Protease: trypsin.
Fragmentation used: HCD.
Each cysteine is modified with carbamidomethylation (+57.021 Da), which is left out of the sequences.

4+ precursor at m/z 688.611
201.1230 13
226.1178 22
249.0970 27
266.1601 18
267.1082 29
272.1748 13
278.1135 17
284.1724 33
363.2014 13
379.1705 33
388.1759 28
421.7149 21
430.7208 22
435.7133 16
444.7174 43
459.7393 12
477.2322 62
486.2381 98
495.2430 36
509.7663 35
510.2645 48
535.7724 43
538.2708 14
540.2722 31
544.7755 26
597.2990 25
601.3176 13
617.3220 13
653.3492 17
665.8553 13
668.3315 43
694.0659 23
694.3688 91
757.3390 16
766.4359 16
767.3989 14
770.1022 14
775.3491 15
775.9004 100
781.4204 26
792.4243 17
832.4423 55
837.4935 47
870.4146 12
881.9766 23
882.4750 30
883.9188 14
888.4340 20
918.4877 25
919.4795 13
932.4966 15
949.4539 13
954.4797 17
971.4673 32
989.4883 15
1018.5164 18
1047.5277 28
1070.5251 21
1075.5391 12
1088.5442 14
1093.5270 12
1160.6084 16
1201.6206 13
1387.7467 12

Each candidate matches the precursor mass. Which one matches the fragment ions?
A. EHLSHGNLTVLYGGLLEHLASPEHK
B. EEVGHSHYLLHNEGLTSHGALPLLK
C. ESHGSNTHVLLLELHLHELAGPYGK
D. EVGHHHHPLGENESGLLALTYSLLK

Answer A: EHLSHGNLTVLYGGLLEHLASPEHK. Match counts for b and y ions: 27 for A, 0 for B, 0 for C and 1 for D.

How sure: 0.99
Ion assignments:
- y(14)++, 775.9004
- b(9)-H2O++, 486.2381
- y(13)++, 694.3688
- y(15)++, 832.4423
- y(4)+, 510.2645
- b(10)-H2O++, 535.7724
- b(8)++, 444.7174
- y(6)+, 668.3315
- b(9)++, 495.2430
- b(7)-H2O++, 379.1705
- y(2)+, 284.1724
- b(9)-H2O+, 971.4673
- y(16)++ M+1, 882.4750
- b(2)+, 267.1082
- b(7)++, 388.1759
- y(9)+, 1047.5277
- b(2)-H2O+, 249.0970
- y(7)+, 781.4204
- b(10)++, 544.7755
- y(5)+, 597.2990
- y(8)+, 918.4877
- y(16)++, 881.9766
- b(10)-H2O+, 1070.5251
- b(8)+, 888.4340
- y(2)-H2O+, 266.1601
- int(YGG), 278.1135
- b(7)-H2O+, 757.3390
- b(8)-H2O++, 435.7133
- y(10)+, 1160.6084
- b(9)+, 989.4883
- b(7)+, 775.3491
- y(17)++, 932.4966
- b(10)+, 1088.5442
- y(14)-NH3++, 767.3989
- b(11)++, 601.3176
- y(12)++, 665.8553
- int(LS), 201.1230
- b(11)+, 1201.6206
- y(13)+, 1387.7467
- y(8)++, 459.7393
- b(8)-H2O+, 870.4146